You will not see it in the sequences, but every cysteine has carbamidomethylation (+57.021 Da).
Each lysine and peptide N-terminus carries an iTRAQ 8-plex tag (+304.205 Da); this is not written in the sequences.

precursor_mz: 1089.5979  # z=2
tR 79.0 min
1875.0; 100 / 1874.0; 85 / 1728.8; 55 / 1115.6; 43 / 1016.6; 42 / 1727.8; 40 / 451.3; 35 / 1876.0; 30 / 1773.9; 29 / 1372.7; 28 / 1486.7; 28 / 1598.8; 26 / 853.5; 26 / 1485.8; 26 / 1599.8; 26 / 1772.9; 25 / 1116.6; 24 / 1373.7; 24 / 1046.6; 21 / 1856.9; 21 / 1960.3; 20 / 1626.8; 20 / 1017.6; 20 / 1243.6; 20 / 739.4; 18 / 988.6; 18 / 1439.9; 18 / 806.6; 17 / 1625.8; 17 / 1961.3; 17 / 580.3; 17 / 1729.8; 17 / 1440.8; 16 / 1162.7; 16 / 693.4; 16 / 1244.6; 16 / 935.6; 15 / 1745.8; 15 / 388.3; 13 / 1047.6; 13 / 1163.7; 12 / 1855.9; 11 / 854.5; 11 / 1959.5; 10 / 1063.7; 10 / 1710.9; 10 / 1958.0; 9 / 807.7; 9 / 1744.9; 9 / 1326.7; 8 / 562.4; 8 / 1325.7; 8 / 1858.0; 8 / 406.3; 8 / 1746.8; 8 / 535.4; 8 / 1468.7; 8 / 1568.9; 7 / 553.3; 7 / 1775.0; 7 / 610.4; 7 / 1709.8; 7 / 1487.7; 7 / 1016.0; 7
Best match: TFGENYVQELLEK (confidence 0.99)
Formula: C85[13C]14H156N22[15N]2O30
From protein: Pyridoxal phosphate homeostasis protein (Plpbp, A0ABK0LN13)
Protein positions: 64-76
Stretches of unproven order: none
Matched peaks:
y1: 451.3
y2: 580.3
y3: 693.4
y4: 806.6
y5: 935.6
y6: 1063.7
y7: 1162.7
y8: 1325.7
y9: 1439.9
y10: 1568.9
y11: 1625.8
y12: 1772.9
b1: 406.3
b2: 553.3
b3: 610.4
b4: 739.4
b5: 853.5
b6: 1016.6
b7: 1115.6
b8: 1243.6
b9: 1372.7
b10: 1485.8
b11: 1598.8
b12: 1727.8
y2-H2O: 562.4
y6-NH3: 1046.6
b2-H2O: 535.4
b10-NH3: 1468.7
b12-H2O: 1709.8
b12-NH3: 1710.9
y4 M+1: 807.7
b5 M+1: 854.5
b6 M+1: 1017.6
y6-NH3 M+1: 1047.6
b7 M+1: 1116.6
y7 M+1: 1163.7
b8 M+1: 1244.6
y8 M+1: 1326.7
b9 M+1: 1373.7
y9 M+1: 1440.8
b10 M+1: 1486.7
b11 M+1: 1599.8
y11 M+1: 1626.8
y12 M+1: 1773.9

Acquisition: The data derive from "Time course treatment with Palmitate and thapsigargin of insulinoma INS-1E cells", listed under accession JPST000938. The sample was obtained from Rattus rattus. Sample details: material: INS-1E insulinoma cells; strain: INS-1E. The protein sample was treated with trypsin for digestion. The fragmentation method was CID, and the measurements were made on LTQ Orbitrap Velos. Fragment masses are of low resolution, good to about 0.5 m/z.